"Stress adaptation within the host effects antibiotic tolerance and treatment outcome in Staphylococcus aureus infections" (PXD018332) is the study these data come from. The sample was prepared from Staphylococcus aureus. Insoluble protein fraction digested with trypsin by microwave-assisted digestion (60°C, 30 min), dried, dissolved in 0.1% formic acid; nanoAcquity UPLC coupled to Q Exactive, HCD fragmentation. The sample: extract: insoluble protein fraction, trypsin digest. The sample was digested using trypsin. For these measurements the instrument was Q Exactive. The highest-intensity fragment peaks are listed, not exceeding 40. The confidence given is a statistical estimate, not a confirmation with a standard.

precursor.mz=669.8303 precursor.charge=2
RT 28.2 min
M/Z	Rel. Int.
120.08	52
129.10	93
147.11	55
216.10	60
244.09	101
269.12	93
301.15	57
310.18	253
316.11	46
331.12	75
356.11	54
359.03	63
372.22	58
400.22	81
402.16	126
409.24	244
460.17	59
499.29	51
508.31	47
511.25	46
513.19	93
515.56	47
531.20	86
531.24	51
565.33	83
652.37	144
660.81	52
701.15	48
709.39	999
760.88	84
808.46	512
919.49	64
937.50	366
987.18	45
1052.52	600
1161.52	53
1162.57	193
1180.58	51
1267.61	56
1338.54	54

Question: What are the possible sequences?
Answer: ASQDEVGSGVVYK (firm)

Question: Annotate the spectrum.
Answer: y1-H2O 129.10; y1 147.11; SQ internal 216.10; QD internal 244.09; b3-H2O 269.12; VGSG internal 301.15; y2 310.18; SQD internal 331.12; b4 402.16; y3 409.24; SQDE internal 460.17; y4 508.31; b5-H2O 513.19; b5 531.20; y5 565.33; y6 652.37; y7 709.39; y8 808.46; y9-H2O 919.49; y9 937.50; y10 1052.52; y11-H2O 1162.57; y11 1180.58; y12 1267.61